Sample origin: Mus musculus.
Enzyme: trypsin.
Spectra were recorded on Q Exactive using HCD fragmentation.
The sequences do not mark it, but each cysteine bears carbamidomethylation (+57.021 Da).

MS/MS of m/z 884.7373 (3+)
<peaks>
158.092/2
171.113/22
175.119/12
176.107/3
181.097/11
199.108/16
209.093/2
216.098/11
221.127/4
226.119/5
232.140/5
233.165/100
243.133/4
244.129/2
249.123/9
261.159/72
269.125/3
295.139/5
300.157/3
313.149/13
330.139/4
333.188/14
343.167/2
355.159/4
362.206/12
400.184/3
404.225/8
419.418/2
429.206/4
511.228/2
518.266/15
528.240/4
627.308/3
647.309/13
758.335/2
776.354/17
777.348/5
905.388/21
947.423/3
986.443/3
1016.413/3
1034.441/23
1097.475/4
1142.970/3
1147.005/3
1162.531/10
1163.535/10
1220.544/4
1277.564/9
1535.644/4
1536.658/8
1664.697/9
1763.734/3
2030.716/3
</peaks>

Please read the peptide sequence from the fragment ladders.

With a charge of 3+, the precursor at m/z 884.7373 amounts to 2651.190 Da as a neutral molecule.

In the y series, reading runs from the C-terminus and begins at water plus a proton (19.018):
y1 175.119: +156.101 = R
y2 232.140: +57.021 = G
y3 333.188: +101.048 = T
y4 404.225: +71.037 = A
y5 518.266: +114.041 = N
y6 647.309: +129.043 = E
y7 776.354: +129.045 = E
y8 905.388: +129.034 = E
y9 1034.441: +129.053 = E
y10 1162.531: +128.090 = K
y11 1277.564: +115.033 = D
y13 1535.644: +258.080 = possibly E + E
y14 1664.697: +129.053 = E
The last y ion falls 987.50 short of MH+, which corresponds to residues left unassigned

b ions: N-terminus first, starting mass one proton (1.007):
b2 261.159: +260.152 = possibly F + L/I
b3 362.206: +101.047 = T

Joining the ladders at b 362.206 and y 1664.697: 626.30 = residues left unassigned

Putting the steps together: [gap 260.152]T[gap 626.30]E[gap 258.080]DKEEEENATGR. This is not a full sequence.

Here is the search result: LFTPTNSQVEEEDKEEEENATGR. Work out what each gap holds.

Gap 260.152 -> LF (260.152)
Gap 626.30 -> PTNSQV (626.302)
Gap 258.080 -> EE (258.085)
The whole peptide comes to 2651.183 Da, against 2651.190 measured.

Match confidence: 0.99
Peak annotations: 175.119 y1 | 232.140 y2 | 333.188 y3 | 404.225 y4 | 518.266 y5 | 647.309 y6 | 776.354 y7 | 905.388 y8 | 1034.441 y9 | 1162.531 y10 | 1277.564 y11 | 1535.644 y13 | 1664.697 y14 | 1763.734 y15 | 1097.475 y19 2+ | 261.159 b2 | 362.206 b3 | 158.092 y1-NH3 | 758.335 y7-H2O | 1016.413 y9-H2O | 233.165 a2 | 171.113 int(TP-CO) | 181.097 int(TP-H2O) | 199.108 int(TP) | 216.098 int(TN) | 221.127 int(FT-CO) | 244.129 int(DK) | 249.123 int(FT) | 295.139 int(PTN-H2O) | 300.157 int(TPT) | 313.149 int(PTN) | 330.139 int(NSQ) | 400.184 int(PTNS) | 429.206 int(NSQV) | 528.240 int(PTNSQ) | 627.308 int(PTNSQV) | 1163.535 y10 iso1